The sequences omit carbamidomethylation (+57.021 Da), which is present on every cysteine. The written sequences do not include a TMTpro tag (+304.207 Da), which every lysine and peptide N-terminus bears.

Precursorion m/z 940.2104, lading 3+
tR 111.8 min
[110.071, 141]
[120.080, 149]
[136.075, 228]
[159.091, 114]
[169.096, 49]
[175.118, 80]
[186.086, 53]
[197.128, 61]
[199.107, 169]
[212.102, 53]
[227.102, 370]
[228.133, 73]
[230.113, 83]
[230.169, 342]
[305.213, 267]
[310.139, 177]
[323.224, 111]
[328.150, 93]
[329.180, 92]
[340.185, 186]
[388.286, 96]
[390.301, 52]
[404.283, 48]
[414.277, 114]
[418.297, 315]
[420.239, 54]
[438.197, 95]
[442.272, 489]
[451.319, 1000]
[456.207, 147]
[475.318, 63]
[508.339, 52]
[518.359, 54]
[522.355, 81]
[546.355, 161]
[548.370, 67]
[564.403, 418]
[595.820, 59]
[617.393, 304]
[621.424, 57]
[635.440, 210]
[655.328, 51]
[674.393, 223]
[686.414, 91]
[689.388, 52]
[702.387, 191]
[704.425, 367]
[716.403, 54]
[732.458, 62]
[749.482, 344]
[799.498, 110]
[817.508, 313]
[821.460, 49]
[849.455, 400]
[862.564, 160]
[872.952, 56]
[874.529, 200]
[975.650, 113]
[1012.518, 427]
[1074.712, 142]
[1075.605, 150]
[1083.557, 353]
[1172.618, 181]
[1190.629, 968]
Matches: {"LGAASLGSNDPETQVVLINAIK": "99%"}
Precursor error: -0.1 ppm; Explained intensity: 62%; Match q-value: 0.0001; Protein match: Talin-2 (Tln2, Q71LX4)
Fragment matches:
y1	451.319
y2	564.403
y3	635.440
y4	749.482
y5	862.564
y6	975.650
y7	1074.712
b1	418.297
b2	475.318
b3	546.355
b4	617.393
b5	704.425
b6	817.508
b7	874.529
b9	1075.605
b10	1190.629
y4-17	732.458
b5-18	686.414
b6-18	799.498
b10-18	1172.618
a1	390.301
a3	518.359
int(NA)	186.086
int(PE-28)	199.107
int(TQ-18)	212.102
int(PE)	227.102
int(QV)	228.133
int(TQ)	230.113
int(PET-18)	310.139
int(PET)	328.150
int(TQV)	329.180
int(PETQ)	456.207
cleaved tag	305.213

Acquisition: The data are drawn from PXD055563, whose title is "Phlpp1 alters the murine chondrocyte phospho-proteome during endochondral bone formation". The biological material was derived from Mus musculus. Sample details: material: chondrocytes; extract: total protein (unenriched); fraction: 11. Enzyme used for proteolysis: trypsin. Source instrument: Orbitrap Fusion Lumos.